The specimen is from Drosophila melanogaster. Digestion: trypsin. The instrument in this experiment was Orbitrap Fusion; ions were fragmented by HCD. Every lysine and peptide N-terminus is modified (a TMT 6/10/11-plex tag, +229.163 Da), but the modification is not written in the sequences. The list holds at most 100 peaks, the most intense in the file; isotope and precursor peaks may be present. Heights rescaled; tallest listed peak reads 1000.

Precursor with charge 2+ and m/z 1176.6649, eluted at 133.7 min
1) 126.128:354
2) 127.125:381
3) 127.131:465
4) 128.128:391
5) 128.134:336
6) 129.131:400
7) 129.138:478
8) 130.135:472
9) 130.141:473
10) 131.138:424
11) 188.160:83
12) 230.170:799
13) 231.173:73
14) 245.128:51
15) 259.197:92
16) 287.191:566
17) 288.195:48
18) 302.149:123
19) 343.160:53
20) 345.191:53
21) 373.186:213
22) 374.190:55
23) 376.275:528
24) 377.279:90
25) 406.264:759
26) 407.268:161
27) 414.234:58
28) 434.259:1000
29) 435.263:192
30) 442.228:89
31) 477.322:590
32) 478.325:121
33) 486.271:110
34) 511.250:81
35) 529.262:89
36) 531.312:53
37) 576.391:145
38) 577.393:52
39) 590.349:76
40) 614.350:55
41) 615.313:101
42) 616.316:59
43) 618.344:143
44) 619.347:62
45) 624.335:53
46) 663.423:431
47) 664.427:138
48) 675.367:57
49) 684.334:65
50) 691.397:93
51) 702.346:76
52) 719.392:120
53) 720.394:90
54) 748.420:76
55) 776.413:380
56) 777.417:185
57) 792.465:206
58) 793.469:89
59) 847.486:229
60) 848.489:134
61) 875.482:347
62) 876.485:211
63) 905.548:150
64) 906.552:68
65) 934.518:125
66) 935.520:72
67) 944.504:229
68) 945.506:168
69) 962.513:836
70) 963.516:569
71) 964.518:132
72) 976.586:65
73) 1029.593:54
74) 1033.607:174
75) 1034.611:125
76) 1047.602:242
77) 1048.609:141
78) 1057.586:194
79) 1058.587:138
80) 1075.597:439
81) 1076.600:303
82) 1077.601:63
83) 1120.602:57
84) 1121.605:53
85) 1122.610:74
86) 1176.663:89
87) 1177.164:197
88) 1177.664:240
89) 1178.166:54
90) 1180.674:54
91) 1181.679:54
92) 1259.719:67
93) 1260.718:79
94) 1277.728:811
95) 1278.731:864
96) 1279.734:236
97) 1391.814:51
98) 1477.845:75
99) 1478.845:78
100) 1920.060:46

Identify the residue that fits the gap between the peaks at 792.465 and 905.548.
Difference 113.083, in line with leucine or isoleucine (L/I) (residue mass 113.084).

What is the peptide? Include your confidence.
GFPSTGVSIPFGALESVTK
Assignment confidence: 99%

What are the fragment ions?
reporter	126.13
reporter	127.13
reporter	127.13
reporter	128.13
reporter	128.13
reporter	129.13
reporter	129.14
reporter	130.14
reporter	130.14
reporter	131.14
cleaved tag	230.17
cleaved tag iso1	231.17
internal FP	245.13
a1	259.20
b1	287.19
b1 iso1	288.20
internal PFG	302.15
internal PSTG	343.16
internal PFGA	373.19
internal PFGA iso1	374.19
y1	376.28
y1 iso1	377.28
a2	406.26
a2 iso1	407.27
b2	434.26
b2 iso1	435.26
internal PSTGV	442.23
y2	477.32
y2 iso1	478.33
internal PFGAL	486.27
internal PSTGVS	529.26
b3	531.31
y3	576.39
y3 iso1	577.39
a4	590.35
internal PFGALE	615.31
internal PFGALE iso1	616.32
b4	618.34
b4 iso1	619.35
y4	663.42
y4 iso1	664.43
a5	691.40
b5	719.39
b5 iso1	720.39
a6	748.42
b6	776.41
b6 iso1	777.42
y5	792.47
y5 iso1	793.47
a7	847.49
a7 iso1	848.49
b7	875.48
b7 iso1	876.49
y6	905.55
y6 iso1	906.55
a8	934.52
a8 iso1	935.52
b8-H2O	944.50
b8-H2O iso1	945.51
b8	962.51
b8 iso1	963.52
b8 iso2	964.52
y7	976.59
y8	1033.61
y8 iso1	1034.61
a9	1047.60
a9 iso1	1048.61
b9-H2O	1057.59
b9-H2O iso1	1058.59
b9	1075.60
b9 iso1	1076.60
b9 iso2	1077.60
precursor²⁺	1176.66
precursor²⁺ iso1	1177.16
precursor²⁺ iso2	1177.66
precursor²⁺ iso3	1178.17
y9	1180.67
y9 iso1	1181.68
y10-H2O	1259.72
y10-H2O iso1	1260.72
y10	1277.73
y10 iso1	1278.73
y10 iso2	1279.73
y12	1477.85
y12 iso1	1478.85

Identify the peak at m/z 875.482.
The peak at m/z 875.482 is assigned to b7, which represents the first 7 residues (GFPSTGV), charge 1+.